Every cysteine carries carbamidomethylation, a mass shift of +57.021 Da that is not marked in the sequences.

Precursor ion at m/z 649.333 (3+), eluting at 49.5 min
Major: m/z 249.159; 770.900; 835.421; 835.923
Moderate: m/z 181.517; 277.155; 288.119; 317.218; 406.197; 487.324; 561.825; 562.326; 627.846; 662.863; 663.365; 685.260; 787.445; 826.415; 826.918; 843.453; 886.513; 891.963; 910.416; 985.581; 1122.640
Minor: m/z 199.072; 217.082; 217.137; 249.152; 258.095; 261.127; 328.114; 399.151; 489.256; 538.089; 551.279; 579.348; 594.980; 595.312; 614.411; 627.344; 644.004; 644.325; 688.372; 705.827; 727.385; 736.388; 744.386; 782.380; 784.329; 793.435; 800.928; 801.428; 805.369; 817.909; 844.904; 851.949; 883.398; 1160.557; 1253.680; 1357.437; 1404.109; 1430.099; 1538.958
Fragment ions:
* 199.072 = int. ES-H2O
* 217.082 = int. ES
* 249.159 = a2
* 277.155 = b2
* 288.119 = int. SEA
* 317.218 = y3
* 406.197 = b3
* 487.324 = y5
* 561.825 = y10^2
* 562.326 = y10^2+i
* 594.980 = y16^3
* 595.312 = y16^3+i
* 627.344 = y11^2
* 662.863 = y12^2
* 663.365 = y12^2+i
* 727.385 = y13^2
* 770.900 = y14^2
* 787.445 = y7
* 826.415 = y15-H2O^2
* 826.918 = y15-H2O^2+i
* 835.421 = y15^2
* 835.923 = y15^2+i
* 886.513 = y8
* 891.963 = y16^2
* 985.581 = y9
* 1122.640 = y10
* 1253.680 = y11
Putative peptide: YLESEAMHVVHYGLGLK
Certainty: firm, 99%
PTMs: none | Molecular formula: C89H136N22O25S | Share of listed intensity explained: 76% | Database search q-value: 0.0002 | Taxon: Chlamydomonas reinhardtii

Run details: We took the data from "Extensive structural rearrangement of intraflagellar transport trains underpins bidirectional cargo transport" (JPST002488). Taxon: Chlamydomonas reinhardtii. Conditions of this sample: strain: CC-4422 (dhc1b-3, mt+); genotype: dhc1b-3 temperature-sensitive dynein-2 heavy chain mutant; material: cilia; treatment: 34 °C for 10 hours, in situ DSSO cross-linking; medium: Tris-acetate-phosphate (TAP); extract: DSSO cross-linked peptides, size exclusion chromatography fraction; fraction: SEC C4. The digestion used trypsin. MS instrument: Orbitrap Eclipse.